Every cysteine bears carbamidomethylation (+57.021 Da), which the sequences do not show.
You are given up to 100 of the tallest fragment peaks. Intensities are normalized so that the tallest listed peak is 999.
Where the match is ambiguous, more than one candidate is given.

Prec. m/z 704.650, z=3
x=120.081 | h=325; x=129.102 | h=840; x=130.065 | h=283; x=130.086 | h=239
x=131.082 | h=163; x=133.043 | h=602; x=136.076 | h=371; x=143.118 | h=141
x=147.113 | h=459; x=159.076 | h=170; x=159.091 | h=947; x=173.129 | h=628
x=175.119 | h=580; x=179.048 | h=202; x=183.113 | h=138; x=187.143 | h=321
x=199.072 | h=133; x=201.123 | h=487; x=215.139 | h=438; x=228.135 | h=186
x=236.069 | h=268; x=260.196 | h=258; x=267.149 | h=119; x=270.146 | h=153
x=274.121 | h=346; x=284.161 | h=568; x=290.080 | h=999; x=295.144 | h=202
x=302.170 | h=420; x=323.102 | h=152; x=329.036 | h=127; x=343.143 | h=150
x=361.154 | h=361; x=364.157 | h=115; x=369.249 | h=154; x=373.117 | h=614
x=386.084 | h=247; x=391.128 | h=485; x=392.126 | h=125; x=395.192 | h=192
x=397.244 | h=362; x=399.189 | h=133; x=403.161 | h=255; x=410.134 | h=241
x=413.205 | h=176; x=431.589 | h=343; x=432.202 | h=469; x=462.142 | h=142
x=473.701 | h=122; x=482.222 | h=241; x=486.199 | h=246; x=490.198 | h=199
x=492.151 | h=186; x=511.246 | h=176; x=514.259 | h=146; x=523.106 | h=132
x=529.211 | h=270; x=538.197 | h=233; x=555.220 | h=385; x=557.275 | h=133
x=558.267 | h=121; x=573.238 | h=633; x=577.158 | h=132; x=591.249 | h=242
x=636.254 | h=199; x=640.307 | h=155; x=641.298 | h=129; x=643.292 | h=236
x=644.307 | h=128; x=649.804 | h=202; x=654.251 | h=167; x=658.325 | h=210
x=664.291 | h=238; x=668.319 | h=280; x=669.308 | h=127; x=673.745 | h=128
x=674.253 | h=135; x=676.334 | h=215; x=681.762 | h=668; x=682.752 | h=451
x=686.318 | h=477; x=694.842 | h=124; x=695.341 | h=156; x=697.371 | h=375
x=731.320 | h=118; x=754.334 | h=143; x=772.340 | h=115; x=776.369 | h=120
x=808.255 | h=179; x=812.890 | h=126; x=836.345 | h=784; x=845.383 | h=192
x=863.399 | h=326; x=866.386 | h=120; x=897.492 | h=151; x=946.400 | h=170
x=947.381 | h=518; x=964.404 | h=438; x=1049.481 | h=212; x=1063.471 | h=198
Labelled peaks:
  129.10 y1-H2O
  130.09 y1-NH3
  133.04 imm. C(cam)
  147.11 y1
  159.09 imm. W
  173.13 a2
  183.11 b2-H2O
  201.12 b2
  260.20 y2
  343.14 b3-H2O
  361.15 b3
  432.20 b8++
  473.70 y8-H2O++
  664.29 y5
  776.37 b7
  836.35 y7
  845.38 b8-H2O
  863.40 b8
  946.40 y8-H2O
  947.38 y8-NH3
  964.40 y8
  1049.48 b9
  1063.47 y9
Best hit: SLCKGETSWVQGDCEDIK
Estimated confidence: 99%
Close rivals: none close
Elemental formula: C87H138N24O33S2; Backbone bonds with an ion: 10 of 17; Residues the ladder does not order: S1-L2, K4-T7, G12-D13, C14-D16

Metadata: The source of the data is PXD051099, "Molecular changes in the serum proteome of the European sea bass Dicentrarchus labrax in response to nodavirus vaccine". In terms of species, the sample is from Dicentrarchus labrax. The sample: material: blood serum. Peptides were produced with trypsin as the protease. Analysis was carried out on Orbitrap Exploris 480.